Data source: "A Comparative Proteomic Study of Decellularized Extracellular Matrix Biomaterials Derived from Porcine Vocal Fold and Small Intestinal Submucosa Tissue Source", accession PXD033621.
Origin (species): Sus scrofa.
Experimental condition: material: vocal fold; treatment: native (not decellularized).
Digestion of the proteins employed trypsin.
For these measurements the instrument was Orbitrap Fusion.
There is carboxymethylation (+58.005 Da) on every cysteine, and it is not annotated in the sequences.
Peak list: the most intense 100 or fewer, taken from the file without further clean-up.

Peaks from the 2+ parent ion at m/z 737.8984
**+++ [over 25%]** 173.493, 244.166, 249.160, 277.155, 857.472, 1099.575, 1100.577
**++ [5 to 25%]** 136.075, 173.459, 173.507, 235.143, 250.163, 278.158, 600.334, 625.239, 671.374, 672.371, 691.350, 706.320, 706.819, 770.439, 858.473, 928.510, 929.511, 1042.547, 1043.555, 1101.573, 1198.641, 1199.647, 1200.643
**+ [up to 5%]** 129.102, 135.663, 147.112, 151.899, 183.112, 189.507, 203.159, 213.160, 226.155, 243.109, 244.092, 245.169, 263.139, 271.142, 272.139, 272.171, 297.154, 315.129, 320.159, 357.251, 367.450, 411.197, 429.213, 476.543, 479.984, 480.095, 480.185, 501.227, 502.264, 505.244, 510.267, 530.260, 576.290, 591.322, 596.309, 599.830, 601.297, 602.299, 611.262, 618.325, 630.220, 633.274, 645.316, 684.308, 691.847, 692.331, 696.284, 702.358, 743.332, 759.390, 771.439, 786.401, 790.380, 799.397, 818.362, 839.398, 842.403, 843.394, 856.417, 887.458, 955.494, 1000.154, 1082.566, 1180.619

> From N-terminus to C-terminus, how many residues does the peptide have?
14 residues long.

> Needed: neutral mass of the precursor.
1473.782 Da, found by subtracting 1.00728 from the m/z and multiplying the difference by 2.

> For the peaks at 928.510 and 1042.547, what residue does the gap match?
The gap equals 114.037 and corresponds to asparagine (N), which has a residue mass of 114.043.

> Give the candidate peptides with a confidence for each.
IYVGNASVAQDIPK
Confidence: 99%
Alternatives: n/a

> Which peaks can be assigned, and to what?
  129.102 y1-H2O
  136.075 imm Y
  147.112 y1
  226.155 y2-H2O
  235.143 internal YV-CO
  243.109 internal GNA
  244.092 internal QD
  244.166 y2
  245.169 y2 isotope
  249.160 a2
  250.163 a2 isotope
  263.139 internal YV
  271.142 internal VGN
  277.155 b2
  278.158 b2 isotope
  315.129 internal AQD
  320.159 internal YVG
  357.251 y3
  530.260 b5-NH3
  599.830 y12^2+
  600.334 y5
  601.297 b6-NH3
  618.325 b6
  671.374 y6
  672.371 y6 isotope
  770.439 y7
  771.439 y7 isotope
  857.472 y8
  858.473 y8 isotope
  928.510 y9
  929.511 y9 isotope
  1042.547 y10
  1043.555 y10 isotope
  1099.575 y11
  1100.577 y11 isotope
  1101.573 y11 2nd isotope
  1198.641 y12
  1199.647 y12 isotope
  1200.643 y12 2nd isotope

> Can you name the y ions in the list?
y1, y2, y3, y5, y6, y7, y8, y9, y10, y11 and y12.

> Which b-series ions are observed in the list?
b2 and b6.